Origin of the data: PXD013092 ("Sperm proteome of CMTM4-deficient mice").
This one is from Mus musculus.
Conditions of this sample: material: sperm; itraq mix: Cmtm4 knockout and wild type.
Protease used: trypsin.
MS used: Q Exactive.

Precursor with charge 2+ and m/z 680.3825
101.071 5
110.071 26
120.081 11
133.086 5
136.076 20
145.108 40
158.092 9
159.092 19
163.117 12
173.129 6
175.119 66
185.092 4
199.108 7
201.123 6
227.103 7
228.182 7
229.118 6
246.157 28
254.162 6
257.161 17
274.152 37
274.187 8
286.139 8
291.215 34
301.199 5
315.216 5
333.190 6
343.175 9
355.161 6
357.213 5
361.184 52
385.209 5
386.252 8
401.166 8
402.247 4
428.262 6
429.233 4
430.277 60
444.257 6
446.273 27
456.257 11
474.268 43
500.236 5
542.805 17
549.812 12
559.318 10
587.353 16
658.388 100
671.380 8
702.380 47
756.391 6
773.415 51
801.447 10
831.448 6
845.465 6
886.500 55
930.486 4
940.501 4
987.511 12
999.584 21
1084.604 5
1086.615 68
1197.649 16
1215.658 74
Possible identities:
- (itraq4)-ESIIDVEGVVR (99%)
Modifications: an iTRAQ 4-plex tag on the N-terminus
Calculated mass: 1358.7527 Da
Mass error: -1.7 ppm
Explained intensity: 71%
Bond coverage: 10 of 10
Taxon: Mus musculus
Stretches of unproven order: none
Labelled peaks: y(1) = 175.119; y(2) = 274.187; y(4) = 430.277; y(5) = 559.318; y(6) = 658.388; y(7) = 773.415; y(8) = 886.500; y(9) = 999.584; y(10) = 1086.615; b(1) = 274.152; b(2) = 361.184; b(3) = 474.268; b(4) = 587.353; b(5) = 702.380; b(6) = 801.447; b(7) = 930.486; b(8) = 987.511; y(1)-NH3 = 158.092; y(2)-NH3 = 257.161; y(7)-NH3 = 756.391; b(2)-H2O = 343.175; b(3)-H2O = 456.257; a(1) = 246.157; a(2) = 333.190; a(3) = 446.273; p-H2O 2+ = 671.380; internal SI-CO = 173.129; internal SI = 201.123; internal ID = 229.118; internal VEG = 286.139; internal VEGV = 385.209; internal DVEG = 401.166; internal SIID = 429.233; intact tag = 145.108